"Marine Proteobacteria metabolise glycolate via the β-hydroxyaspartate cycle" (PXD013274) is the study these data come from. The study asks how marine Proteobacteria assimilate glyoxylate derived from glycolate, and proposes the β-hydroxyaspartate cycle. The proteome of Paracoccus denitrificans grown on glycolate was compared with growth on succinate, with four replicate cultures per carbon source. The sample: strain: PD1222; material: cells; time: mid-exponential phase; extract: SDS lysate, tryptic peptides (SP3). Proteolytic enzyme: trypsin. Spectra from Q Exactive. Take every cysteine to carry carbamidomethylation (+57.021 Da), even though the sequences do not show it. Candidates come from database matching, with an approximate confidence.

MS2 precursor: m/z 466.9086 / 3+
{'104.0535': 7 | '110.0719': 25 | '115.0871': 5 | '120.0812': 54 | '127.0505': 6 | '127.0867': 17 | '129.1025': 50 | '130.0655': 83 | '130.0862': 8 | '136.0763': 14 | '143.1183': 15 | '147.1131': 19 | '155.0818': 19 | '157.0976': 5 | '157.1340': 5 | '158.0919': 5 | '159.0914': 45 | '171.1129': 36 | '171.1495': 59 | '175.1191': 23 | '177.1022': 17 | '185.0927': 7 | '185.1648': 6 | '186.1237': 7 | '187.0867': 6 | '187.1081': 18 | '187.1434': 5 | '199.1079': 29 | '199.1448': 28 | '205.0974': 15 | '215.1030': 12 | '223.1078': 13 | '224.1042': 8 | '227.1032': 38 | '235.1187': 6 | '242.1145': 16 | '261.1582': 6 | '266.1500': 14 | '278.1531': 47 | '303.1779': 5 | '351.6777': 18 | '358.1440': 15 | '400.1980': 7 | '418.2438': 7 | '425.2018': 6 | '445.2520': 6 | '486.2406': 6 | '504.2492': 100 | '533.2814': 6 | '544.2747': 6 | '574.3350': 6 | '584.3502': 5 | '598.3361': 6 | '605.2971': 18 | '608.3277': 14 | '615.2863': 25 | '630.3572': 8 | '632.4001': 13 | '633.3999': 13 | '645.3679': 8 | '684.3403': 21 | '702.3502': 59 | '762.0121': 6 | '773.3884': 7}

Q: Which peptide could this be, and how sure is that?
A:
#1 VVGPSWAPTPEMK (0.99)

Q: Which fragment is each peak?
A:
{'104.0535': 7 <immonium M> | '110.0719': 25 <n/a> | '115.0871': 5 <n/a> | '120.0812': 54 <n/a> | '127.0505': 6 <n/a> | '127.0867': 17 <n/a> | '129.1025': 50 <y1-H2O> | '130.0655': 83 <n/a> | '130.0862': 8 <y1-NH3> | '136.0763': 14 <n/a> | '143.1183': 15 <n/a> | '147.1131': 19 <y1> | '155.0818': 19 <n/a> | '157.0976': 5 <n/a> | '157.1340': 5 <n/a> | '158.0919': 5 <n/a> | '159.0914': 45 <immonium W> | '171.1129': 36 <n/a> | '171.1495': 59 <a2> | '175.1191': 23 <n/a> | '177.1022': 17 <n/a> | '185.0927': 7 <n/a> | '185.1648': 6 <n/a> | '186.1237': 7 <n/a> | '187.0867': 6 <n/a> | '187.1081': 18 <n/a> | '187.1434': 5 <n/a> | '199.1079': 29 <n/a> | '199.1448': 28 <b2> | '205.0974': 15 <n/a> | '215.1030': 12 <n/a> | '223.1078': 13 <n/a> | '224.1042': 8 <internal GPS-H2O> | '227.1032': 38 <n/a> | '235.1187': 6 <n/a> | '242.1145': 16 <internal GPS> | '261.1582': 6 <n/a> | '266.1500': 14 <n/a> | '278.1531': 47 <y2> | '303.1779': 5 <n/a> | '351.6777': 18 <y6++> | '358.1440': 15 <internal PEM> | '400.1980': 7 <n/a> | '418.2438': 7 <n/a> | '425.2018': 6 <internal PTPE> | '445.2520': 6 <n/a> | '486.2406': 6 <y4-H2O> | '504.2492': 100 <y4> | '533.2814': 6 <n/a> | '544.2747': 6 <n/a> | '574.3350': 6 <n/a> | '584.3502': 5 <n/a> | '598.3361': 6 <n/a> | '605.2971': 18 <y5> | '608.3277': 14 <n/a> | '615.2863': 25 <n/a> | '630.3572': 8 <n/a> | '632.4001': 13 <n/a> | '633.3999': 13 <n/a> | '645.3679': 8 <n/a> | '684.3403': 21 <y6-H2O> | '702.3502': 59 <y6> | '762.0121': 6 <n/a> | '773.3884': 7 <y7>}

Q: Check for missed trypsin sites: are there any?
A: Zero missed sites.

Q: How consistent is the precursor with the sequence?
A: The mass error is +1.9 ppm, as the calculated m/z is 466.9077.